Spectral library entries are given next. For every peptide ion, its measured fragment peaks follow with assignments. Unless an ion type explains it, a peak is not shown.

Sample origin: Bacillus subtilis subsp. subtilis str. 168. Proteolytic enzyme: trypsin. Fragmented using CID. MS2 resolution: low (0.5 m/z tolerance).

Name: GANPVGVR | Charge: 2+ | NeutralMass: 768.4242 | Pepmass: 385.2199
129.03:4.3 <b2>,
175.21:2.5 <y1>,
225.24:4.5 <b3-H2O>,
243.05:24.8 <b3>,
264.35:2.7 <y5++>,
321.24:87.2 <y6++>,
331.24:6.5 <y3>,
376.52:52.8 <prec-H2O++>,
377.20:8.9 <prec-NH3++>,
430.38:3.2 <y4>,
439.22:4.3 <b5>,
527.37:100.0 <y5>,
528.42:19.0 <y5 isotope>,
595.34:3.1 <b7>,
641.46:14.0 <y6>,
642.46:1.3 <y6 isotope>
Confidence: 99%